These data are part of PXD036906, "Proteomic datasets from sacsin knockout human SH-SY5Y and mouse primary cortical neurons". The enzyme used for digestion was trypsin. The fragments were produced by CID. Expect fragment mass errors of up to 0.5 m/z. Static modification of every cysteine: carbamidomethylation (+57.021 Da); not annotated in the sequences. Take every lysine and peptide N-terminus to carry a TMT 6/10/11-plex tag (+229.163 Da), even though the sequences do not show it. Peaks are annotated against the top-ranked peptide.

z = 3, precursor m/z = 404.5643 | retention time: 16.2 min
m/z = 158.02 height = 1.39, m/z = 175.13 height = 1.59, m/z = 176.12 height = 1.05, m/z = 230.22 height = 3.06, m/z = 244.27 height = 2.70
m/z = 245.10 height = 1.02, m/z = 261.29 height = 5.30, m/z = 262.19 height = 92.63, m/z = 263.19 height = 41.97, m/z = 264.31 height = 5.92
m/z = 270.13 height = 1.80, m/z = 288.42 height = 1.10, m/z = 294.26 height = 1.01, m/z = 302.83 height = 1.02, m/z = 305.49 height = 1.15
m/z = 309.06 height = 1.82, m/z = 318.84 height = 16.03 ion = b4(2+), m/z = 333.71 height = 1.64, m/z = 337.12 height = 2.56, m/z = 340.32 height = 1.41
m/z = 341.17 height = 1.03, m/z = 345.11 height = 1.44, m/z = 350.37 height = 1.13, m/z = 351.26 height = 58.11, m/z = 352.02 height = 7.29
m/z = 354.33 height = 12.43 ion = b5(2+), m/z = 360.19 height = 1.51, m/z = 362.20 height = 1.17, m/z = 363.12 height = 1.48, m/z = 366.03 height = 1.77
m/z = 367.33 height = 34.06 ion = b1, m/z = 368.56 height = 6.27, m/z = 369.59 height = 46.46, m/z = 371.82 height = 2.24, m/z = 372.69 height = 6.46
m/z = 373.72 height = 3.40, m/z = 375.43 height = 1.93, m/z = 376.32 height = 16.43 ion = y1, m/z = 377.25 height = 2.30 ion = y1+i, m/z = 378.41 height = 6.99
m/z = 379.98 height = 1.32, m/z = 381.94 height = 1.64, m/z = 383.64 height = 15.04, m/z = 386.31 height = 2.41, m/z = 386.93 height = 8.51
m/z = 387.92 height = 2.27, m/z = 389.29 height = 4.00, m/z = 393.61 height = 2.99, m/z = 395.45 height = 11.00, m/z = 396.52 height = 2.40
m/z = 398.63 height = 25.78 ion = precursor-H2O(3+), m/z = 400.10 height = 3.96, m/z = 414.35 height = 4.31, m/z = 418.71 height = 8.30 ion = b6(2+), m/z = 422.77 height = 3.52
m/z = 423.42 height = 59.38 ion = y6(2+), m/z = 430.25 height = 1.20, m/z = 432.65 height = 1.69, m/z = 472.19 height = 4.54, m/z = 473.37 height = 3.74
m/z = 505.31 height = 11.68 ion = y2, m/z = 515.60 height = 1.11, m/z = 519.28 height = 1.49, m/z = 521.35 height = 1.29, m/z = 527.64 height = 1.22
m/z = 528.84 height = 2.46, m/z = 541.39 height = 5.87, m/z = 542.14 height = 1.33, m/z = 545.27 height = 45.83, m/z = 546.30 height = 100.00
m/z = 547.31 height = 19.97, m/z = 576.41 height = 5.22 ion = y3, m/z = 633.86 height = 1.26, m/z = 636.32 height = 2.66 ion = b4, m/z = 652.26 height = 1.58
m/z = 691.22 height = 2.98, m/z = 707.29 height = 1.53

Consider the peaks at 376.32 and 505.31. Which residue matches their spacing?
The step is 128.99; glutamate (E) has residue mass 129.04 and matches it.

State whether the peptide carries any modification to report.
None.

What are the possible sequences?
HPGDAEK 95%

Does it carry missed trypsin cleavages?
The peptide contains none.

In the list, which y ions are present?
y1, y2, y3 and y6.